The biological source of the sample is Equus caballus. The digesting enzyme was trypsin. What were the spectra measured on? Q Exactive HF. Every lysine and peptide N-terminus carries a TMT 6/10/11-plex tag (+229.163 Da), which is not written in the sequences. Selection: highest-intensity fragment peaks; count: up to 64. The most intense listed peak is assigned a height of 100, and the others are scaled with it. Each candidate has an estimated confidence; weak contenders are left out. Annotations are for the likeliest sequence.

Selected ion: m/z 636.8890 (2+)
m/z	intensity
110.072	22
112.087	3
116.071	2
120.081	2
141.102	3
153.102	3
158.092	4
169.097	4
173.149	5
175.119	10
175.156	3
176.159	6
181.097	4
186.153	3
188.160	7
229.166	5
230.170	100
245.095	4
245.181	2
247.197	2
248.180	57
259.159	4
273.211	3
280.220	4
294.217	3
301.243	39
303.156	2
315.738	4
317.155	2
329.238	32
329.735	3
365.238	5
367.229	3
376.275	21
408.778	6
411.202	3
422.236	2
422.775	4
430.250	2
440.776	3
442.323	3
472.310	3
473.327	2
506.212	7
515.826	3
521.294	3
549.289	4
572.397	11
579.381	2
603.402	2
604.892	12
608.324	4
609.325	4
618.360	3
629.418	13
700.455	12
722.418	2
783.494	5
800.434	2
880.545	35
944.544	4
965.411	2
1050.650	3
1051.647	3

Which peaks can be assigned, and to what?
y1 (376.275) | y3 (572.397) | y4 (629.418) | y5 (700.455) | y7 (944.544) | b1 (329.238) | y6-CH4SO (783.494) | y7-CH4SO (880.545) | a1 (301.243) | parent-CH4SO++ (604.892) | tag ion (230.170)

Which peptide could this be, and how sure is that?
VPM(+15.99)AGPVK - near certain

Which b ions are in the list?
b1.

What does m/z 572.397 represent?
The peak at m/z 572.397 comes from y3, that is, the last 3 residues (PVK), charge 1+.